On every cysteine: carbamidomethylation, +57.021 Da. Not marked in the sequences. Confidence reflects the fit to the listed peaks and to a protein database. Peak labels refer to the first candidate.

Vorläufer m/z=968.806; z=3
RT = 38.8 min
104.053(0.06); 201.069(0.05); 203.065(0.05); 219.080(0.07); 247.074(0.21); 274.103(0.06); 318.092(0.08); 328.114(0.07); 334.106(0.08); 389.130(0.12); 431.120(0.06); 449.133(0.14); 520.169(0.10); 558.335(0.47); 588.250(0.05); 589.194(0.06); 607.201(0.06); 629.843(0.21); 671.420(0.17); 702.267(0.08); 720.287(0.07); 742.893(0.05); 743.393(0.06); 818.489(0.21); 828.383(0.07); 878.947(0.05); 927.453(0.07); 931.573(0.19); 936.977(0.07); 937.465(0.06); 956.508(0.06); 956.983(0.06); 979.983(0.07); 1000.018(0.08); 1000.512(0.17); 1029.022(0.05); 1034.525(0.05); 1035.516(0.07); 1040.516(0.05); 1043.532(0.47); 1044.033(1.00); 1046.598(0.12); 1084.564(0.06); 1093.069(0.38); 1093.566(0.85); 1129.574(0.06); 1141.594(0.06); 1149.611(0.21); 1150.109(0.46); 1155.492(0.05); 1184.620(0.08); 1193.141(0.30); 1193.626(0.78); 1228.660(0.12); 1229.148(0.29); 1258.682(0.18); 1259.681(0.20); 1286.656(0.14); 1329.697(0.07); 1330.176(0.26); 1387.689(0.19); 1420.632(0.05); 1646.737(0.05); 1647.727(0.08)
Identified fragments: imm M at 104.053, int(DS) at 203.065, a2 at 219.080, b2 at 247.074, int(SDA) at 274.103, int(DSD) at 318.092, int(PDD) at 328.114, b3 at 334.106, int(DSDA) at 389.130, b4-H2O at 431.120, b4 at 449.133, b5 at 520.169, y5 at 558.335, b6-H2O at 589.194, b6 at 607.201, y11^2+ at 629.843, y6 at 671.420, b7 at 720.287, y13^2+ at 742.893, y13^2+ M+1 at 743.393, y7 at 818.489, y8 at 931.573, y17^2+ at 956.508, y18^2+ at 1000.018, y18^2+ M+1 at 1000.512, y19-H2O^2+ at 1034.525, y19^2+ at 1043.532, y19^2+ M+1 at 1044.033, y9 at 1046.598, y20-NH3^2+ at 1084.564, y20^2+ at 1093.069, y20^2+ M+1 at 1093.566, y21^2+ at 1149.611, y21^2+ M+1 at 1150.109, y22-NH3^2+ at 1184.620, y11 at 1258.682, y11 M+1 at 1259.681, b14 at 1420.632, b16 at 1646.737, b16 M+1 at 1647.727
Proposed sequence: MDSDASLVSSRPSSPEPDDLFLPARSK
ID confidence: 99%
Other candidates: none
Modified residues: none
Matched intensity: 70%
Backbone bonds with an ion: 16 of 26
Neutral mass: 2903.396 Da
Order not fixed by the main ion series: M1-D2, R11-S14, P15-E16, P17-D18, P23-K27

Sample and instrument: Acquired with HCD fragmentation. These are synthetic peptides, not a digest.